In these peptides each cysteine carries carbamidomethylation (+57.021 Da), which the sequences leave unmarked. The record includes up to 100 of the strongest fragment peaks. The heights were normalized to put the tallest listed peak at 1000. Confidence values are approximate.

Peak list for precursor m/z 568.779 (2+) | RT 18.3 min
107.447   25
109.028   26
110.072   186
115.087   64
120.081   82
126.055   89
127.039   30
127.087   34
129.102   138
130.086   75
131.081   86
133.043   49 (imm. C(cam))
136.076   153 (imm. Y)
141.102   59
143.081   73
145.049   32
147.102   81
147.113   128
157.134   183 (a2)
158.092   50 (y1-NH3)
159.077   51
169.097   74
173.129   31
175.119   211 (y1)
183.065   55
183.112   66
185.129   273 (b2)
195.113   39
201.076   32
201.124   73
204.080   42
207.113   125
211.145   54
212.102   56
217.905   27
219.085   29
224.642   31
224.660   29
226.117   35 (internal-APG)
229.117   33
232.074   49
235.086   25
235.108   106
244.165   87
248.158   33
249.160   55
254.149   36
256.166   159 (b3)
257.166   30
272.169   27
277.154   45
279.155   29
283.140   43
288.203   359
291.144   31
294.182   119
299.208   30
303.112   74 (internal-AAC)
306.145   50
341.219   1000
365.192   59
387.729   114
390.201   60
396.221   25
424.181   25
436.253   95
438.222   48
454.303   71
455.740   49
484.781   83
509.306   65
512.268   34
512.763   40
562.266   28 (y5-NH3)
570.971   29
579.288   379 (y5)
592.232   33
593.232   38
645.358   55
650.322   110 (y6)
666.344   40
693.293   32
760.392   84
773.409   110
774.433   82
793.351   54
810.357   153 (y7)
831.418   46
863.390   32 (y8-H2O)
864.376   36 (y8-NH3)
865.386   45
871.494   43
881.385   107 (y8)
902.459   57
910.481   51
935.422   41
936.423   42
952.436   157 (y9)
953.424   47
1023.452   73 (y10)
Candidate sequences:
1) LAAACAPGYSR: confident
Formula: C48H77N15O15S | Calculated mass: 1135.5444 Da | Bonds covered: 7 of 10 | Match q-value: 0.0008 | Protein: Polycystin cation channel PKD1/PKD2 domain-containing protein (CHLRE_12g539650v5, A0A2K3D706) | Residues: 1964-1974 | Species: Chlamydomonas reinhardtii | Observed mass: 1135.543 Da | Residues the ladder does not order: P7-S10

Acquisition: Species of origin: Chlamydomonas reinhardtii. Proteolysis was carried out with trypsin. Acquisition details: instrument Q Exactive HF, fragmentation HCD.